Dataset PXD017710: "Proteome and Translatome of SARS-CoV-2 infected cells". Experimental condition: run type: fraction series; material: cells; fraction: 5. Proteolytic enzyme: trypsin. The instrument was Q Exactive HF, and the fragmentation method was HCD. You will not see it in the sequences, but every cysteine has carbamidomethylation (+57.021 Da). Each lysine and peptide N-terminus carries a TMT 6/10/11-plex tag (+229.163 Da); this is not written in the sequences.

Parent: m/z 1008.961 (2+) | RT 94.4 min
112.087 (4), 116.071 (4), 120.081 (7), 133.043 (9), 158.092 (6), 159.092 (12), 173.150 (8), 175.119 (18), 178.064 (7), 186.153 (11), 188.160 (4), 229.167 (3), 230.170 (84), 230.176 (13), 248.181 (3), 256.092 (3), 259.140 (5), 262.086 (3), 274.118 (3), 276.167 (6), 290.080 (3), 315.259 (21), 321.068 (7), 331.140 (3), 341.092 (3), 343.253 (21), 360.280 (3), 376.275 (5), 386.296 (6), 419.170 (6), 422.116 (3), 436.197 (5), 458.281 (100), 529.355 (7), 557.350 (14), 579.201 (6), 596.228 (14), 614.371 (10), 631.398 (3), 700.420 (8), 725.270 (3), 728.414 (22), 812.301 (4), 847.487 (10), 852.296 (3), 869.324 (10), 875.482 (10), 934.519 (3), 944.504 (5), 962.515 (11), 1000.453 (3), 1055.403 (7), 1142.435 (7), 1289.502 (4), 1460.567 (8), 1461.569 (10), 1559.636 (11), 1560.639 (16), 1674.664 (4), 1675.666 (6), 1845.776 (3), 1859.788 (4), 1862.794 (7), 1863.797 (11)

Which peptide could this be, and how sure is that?
LDVGNFSWGSECCTR, 99%

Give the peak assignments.
175.12,y1
276.17,y2
436.20,y3
596.23,y4
725.27,y5
812.30,y6
869.32,y7
1055.40,y8
1142.44,y9
1289.50,y10
1460.57,y12
1559.64,y13
1674.66,y14
343.25,b1
458.28,b2
557.35,b3
614.37,b4
728.41,b5
875.48,b6
962.52,b7
158.09,y1-NH3
259.14,y2-NH3
419.17,y3-NH3
579.20,y4-NH3
852.30,y7-NH3
944.50,b7-H2O
315.26,a1
529.36,a3
700.42,a5
847.49,a6
934.52,a7
1000.45,prec-NH3++
262.09,CT internal
274.12,SW internal
290.08,EC internal
321.07,CC internal
331.14,SWG internal
422.12,CCT internal
112.09,R-NH3 immonium
120.08,F immonium
133.04,C(cam) immonium
159.09,W immonium
230.17,intact tag
1461.57,y12 isotope
1560.64,y13 isotope
1675.67,y14 isotope

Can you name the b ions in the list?
b1, b2, b3, b4, b5, b6 and b7.

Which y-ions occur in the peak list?
y1, y2, y3, y4, y5, y6, y7, y8, y9, y10, y12, y13 and y14.

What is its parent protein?
Small ribosomal subunit protein eS8 (RPS8, P62241), residues 60 to 74.